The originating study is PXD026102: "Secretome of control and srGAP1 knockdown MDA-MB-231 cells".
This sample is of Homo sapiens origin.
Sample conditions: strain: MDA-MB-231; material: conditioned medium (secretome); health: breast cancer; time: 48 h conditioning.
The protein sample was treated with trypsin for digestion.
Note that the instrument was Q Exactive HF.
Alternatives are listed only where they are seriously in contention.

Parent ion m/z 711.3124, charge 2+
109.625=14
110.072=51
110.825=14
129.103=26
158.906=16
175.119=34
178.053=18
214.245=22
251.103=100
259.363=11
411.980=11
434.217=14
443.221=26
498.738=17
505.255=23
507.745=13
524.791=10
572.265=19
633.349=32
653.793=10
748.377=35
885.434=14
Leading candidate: DYEEHDKAC[+57.0215]VR, probability 99%
PTMs: carbamidomethylation on C9 | Calculated mass: 1420.6041 Da | Precursor mass error: +4.3 ppm | Explained intensity: 73% | Source protein: Macrophage colony-stimulating factor 1 (CSF1, P09603) | Protein positions: 126-136 | Taxon: Homo sapiens
Interpreted peaks: 175.12 = y1, 434.22 = y3, 505.26 = y4, 633.35 = y5, 748.38 = y6, 885.43 = y7, 443.22 = y7++, 507.75 = y8++, 572.27 = y9++, 653.79 = y10++, 498.74 = y8-H2O++, 251.10 = a2, 110.07 = imm. H